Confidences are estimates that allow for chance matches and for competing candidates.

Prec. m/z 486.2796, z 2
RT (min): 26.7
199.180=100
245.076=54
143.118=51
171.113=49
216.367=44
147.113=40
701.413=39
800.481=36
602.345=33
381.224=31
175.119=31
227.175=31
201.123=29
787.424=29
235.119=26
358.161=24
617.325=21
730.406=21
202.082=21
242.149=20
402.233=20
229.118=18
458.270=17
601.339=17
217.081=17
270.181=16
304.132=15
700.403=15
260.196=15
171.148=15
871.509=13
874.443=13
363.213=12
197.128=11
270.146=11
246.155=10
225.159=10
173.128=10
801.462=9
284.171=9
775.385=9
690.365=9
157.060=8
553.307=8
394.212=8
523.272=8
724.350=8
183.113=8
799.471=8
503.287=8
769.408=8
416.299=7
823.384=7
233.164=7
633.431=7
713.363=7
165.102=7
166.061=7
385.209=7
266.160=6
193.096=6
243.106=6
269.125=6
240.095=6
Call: AVALEELAR (75%); alternatively AGLLNTPGTK (20%)
Measured neutral mass: 970.545 Da
Fragment matches, assuming the first: 175.119 -> y1 +R, 246.155 -> y2 +A, 617.325 -> y5 +EEL, 730.406 -> y6 +L, 171.113 -> b2 +AV, 242.149 -> b3 +A, 143.118 -> a2
Probably co-isolated: LLDELSPHTAPHK, charge 3, m/z 486.60; its peaks: 147.113 -> y1, 227.175 -> b2, 284.171 -> y2, 381.224 -> y3, 553.307 -> y5, 690.365 -> y6, 787.424 -> y7

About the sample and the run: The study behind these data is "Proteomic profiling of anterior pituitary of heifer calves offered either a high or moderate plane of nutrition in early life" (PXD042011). Biological source: Bos taurus. Experimental condition: material: anterior pituitary; time: 21 weeks of age. Digested with trypsin. Acquisition details: instrument Q Exactive HF, fragmentation HCD.